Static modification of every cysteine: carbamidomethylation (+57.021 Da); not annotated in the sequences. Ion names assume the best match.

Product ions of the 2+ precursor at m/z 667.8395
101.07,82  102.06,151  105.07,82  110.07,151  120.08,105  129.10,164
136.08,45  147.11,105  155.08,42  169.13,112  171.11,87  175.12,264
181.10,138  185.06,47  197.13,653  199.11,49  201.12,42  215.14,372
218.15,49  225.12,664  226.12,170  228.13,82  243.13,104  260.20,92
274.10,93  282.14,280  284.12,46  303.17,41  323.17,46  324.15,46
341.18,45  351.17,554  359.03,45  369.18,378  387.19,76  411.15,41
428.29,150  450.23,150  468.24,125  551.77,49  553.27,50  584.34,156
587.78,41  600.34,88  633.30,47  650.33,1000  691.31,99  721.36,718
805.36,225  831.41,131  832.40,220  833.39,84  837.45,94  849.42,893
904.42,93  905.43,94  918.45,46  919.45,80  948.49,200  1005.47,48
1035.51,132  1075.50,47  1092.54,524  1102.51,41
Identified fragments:
* 175.12 = y1 +R
* 303.17 = y3 +GA
* 553.27 = y5 +SY
* 650.33 = y6 +P
* 721.36 = y7 +A
* 849.42 = y8 +Q
* 948.49 = y9 +V
* 1035.51 = y10 +S
* 1092.54 = y11 +G
* 243.13 = b2 +[+42.0106]-SL
* 387.19 = b4 +GS
* 633.30 = y6-NH3
* 831.41 = y8-H2O
* 832.40 = y8-NH3
* 225.12 = b2-H2O
* 282.14 = b3-H2O
* 369.18 = b4-H2O
* 468.24 = b5-H2O
* 102.06 = a1
* 215.14 = a2
* 171.11 = int LG
* 228.13 = int VQ
* 101.07 = imm. Q
* 136.08 = imm. Y
Hits: {"[+42.0106]-SLGSVQAPSYGAR": "confident"}
Mods: acetylation on the N-terminus | Chemical formula: C57H91N17O20 | Theoretical neutral mass: 1333.6626 Da | Error: +1.4 ppm | Source protein: Keratin, type I cytoskeletal 18 (KRT18, P05783) | Residues: 15-27 | Residues the ladder does not order: S1-L2, S9-Y10, G11-A12

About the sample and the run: Taxonomy: Homo sapiens. Fragmentation type: HCD.